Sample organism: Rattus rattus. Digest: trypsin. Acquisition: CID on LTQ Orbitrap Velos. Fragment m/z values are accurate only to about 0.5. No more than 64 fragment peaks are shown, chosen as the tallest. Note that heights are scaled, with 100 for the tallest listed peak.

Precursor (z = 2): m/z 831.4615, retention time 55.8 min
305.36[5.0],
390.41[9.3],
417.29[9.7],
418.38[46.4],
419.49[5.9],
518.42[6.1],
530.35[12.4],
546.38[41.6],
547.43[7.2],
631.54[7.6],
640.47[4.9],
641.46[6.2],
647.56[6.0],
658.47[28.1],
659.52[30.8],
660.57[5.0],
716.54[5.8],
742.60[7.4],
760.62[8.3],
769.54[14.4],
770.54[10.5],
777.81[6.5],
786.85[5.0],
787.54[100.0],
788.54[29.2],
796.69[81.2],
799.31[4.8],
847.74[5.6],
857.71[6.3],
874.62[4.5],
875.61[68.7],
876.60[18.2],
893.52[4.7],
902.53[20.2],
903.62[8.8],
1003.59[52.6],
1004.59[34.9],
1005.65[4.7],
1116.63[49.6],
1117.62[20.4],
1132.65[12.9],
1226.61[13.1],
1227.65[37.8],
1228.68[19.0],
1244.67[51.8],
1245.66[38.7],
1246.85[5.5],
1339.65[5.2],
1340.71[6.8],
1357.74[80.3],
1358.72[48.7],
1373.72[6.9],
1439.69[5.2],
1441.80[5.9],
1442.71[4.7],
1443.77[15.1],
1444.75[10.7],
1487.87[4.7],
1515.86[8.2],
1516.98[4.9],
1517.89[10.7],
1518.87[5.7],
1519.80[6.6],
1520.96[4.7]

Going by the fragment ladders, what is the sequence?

The 2+ precursor at m/z 831.4615 corresponds to a neutral mass of 1660.908 Da.

y series, read from the C-terminus, beginning at water plus a proton (19.018):
y? 417.29: +398.27 = a stretch that the mass alone does not identify
y? 530.35: +113.06 = L/I
y? 658.47: +128.12 = Q
y? 787.54: +129.07 = E
y? 902.53: +114.99 = D
y? 1003.59: +101.06 = T
y? 1116.63: +113.04 = L/I
y? 1244.67: +128.04 = Q
What is left from the last y ion to MH+: 417.25 = L/I with the terminal +304.21

b series read N-terminus first; origin at a proton (1.007):
b1 418.38: +417.37 = L/I with the terminal +304.21
b2 546.38: +128.00 = Q
b3 659.52: +113.14 = L/I
b4 760.62: +101.10 = T
b5 875.61: +114.99 = D
b7 1132.65: +257.04 = a gap that could be A + W, or C(+57.02) + P, or E + Q, or R + T
b9 1373.72: +241.07 = a gap that could be L/I + Q
b10 1487.87: +114.15 = N
From the final b ion to the whole peptide (MH+ minus water): 156.04 = R

Joining the ladders at b 1373.72 and y 417.29: 128.09 = Q

Spectrum assigned to [+304.2054]-LQLTDEQLQNR (calc. 1660.905 Da). Telling L from I takes more than these masses.

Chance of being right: 99%
Interpreted peaks: {"390.41": "a1", "417.29": "y3", "418.38": "b1", "419.49": "b1 isotope", "518.42": "a2", "530.35": "y4", "546.38": "b2", "547.43": "b2 isotope", "631.54": "a3", "640.47": "y5-H2O", "658.47": "y5", "659.52": "b3", "660.57": "b3 isotope", "742.60": "b4-H2O", "760.62": "b4", "769.54": "y6-H2O", "787.54": "y6", "788.54": "y6 isotope", "857.71": "b5-H2O", "875.61": "b5", "876.60": "b5 isotope", "902.53": "y7", "903.62": "y7 isotope", "1003.59": "y8", "1116.63": "y9", "1117.62": "y9 isotope", "1132.65": "b7", "1226.61": "y10-H2O", "1227.65": "y10-NH3 or b8-H2O", "1244.67": "y10", "1245.66": "y10 isotope", "1373.72": "b9", "1487.87": "b10"}